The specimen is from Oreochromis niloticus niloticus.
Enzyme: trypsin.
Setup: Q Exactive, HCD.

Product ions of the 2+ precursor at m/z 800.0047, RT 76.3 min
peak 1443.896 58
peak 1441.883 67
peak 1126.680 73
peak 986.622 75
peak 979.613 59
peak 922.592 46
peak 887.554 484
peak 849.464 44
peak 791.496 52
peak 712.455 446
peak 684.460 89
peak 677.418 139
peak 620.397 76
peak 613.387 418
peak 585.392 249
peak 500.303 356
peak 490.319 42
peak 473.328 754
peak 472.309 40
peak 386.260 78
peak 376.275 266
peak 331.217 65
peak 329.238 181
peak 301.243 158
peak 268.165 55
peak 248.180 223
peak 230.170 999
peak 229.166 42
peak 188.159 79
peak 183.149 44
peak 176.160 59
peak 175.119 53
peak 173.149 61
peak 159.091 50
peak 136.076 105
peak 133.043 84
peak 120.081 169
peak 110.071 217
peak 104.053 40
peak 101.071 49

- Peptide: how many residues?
  Residues: 11.

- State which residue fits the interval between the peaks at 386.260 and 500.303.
  A difference of 114.043 is observed; it matches asparagine (N), residue mass 114.043.

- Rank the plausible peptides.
  [+229.1629]-VGNIVPLGFPK[+229.1629] (confidence 99%)

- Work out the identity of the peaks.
  230.170 is whole tag; 473.328 is y2; 887.554 is y6; 712.455 is b5; 613.387 is b4; 500.303 is b3; 376.275 is y1; 585.392 is a4; 329.238 is b1; 120.081 is immonium F; 301.243 is a1; 677.418 is y4; 684.460 is a5; 386.260 is b2; 620.397 is y3; 986.622 is y7; 1126.680 is b9; 979.613 is b8; 268.165 is internal PLG; 791.496 is precursor-NH3^2; 922.592 is b7; 472.309 is a3

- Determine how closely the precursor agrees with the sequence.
  Calculated m/z 800.0053 implies an error of -0.8 ppm.

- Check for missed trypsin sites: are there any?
  No, none.

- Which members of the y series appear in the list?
  y1, y2, y3, y4, y6 and y7.

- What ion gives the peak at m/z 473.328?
  m/z: 473.328 | Ion: y2 | Description: the last 2 residues (PK), charge 1+